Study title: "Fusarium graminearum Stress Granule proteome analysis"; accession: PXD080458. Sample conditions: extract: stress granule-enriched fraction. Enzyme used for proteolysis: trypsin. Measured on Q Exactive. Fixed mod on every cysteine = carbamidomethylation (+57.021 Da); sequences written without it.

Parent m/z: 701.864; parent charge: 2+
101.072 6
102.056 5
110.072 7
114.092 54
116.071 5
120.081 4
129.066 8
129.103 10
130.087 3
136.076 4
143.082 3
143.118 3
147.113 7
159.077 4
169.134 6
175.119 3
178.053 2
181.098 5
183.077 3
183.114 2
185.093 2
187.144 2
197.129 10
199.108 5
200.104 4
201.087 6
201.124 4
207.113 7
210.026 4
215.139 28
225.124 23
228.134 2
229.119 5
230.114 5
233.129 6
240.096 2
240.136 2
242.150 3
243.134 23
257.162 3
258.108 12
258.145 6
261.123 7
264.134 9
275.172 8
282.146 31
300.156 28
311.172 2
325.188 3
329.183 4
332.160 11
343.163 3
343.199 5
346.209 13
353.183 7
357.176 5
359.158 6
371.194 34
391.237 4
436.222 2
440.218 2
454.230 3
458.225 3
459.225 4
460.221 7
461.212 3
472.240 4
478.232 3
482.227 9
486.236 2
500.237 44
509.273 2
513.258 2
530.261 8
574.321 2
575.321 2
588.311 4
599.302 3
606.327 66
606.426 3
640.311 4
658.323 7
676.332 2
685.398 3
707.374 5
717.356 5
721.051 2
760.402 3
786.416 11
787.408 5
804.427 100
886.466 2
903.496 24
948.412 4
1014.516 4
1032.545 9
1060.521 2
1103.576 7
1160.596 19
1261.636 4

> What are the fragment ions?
{"147.113": "y1+", "275.172": "y2+", "346.209": "y3+", "509.273": "y4+", "606.327": "y5+", "707.374": "y6+", "804.427": "y7+", "903.496": "y8+", "1032.545": "y9+", "1103.576": "y10+", "1160.596": "y11+", "1261.636": "y12+", "243.134": "b2+", "300.156": "b3+", "371.194": "b4+", "500.237": "b5+", "599.302": "b6+", "129.103": "y1-H2O+", "130.087": "y1-NH3+", "257.162": "y2-H2O+", "258.145": "y2-NH3+", "329.183": "y3-NH3+", "786.416": "y7-H2O+", "787.408": "y7-NH3+", "886.466": "y8-NH3+", "225.124": "b2-H2O+", "282.146": "b3-H2O+", "353.183": "b4-H2O+", "482.227": "b5-H2O+", "114.092": "a1+", "215.139": "a2+", "343.199": "a4+", "472.240": "a5+", "129.066": "internal GA", "159.077": "internal TG", "169.134": "internal VP-CO", "181.098": "internal PT-H2O", "183.077": "internal AE-H2O", "197.129": "internal VP", "199.108": "internal PT", "200.104": "internal AQ", "201.087": "internal AE", "201.124": "internal EV-CO", "229.119": "internal EV", "230.114": "internal TGA", "233.129": "internal PY-CO", "240.096": "internal GAE-H2O", "258.108": "internal GAE", "261.123": "internal PY", "332.160": "internal PYA", "357.176": "internal GAEV", "359.158": "internal TGAE", "459.225": "internal PTPY", "460.221": "internal PYAQ", "530.261": "internal PTPYA", "658.323": "internal PTPYAQ", "101.072": "imm. Q", "102.056": "imm. E", "136.076": "imm. Y"}

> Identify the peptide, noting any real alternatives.
(ac)-VTGAEVPTPYAQK
Estimated confidence: high

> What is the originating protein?
pyruvate dehydrogenase (acetyl-transferring) (FUG_LOCUS540531, A0A4U9F3K9, Gibberella zeae), residues 352 to 364; number of other genes with the same peptide: 1.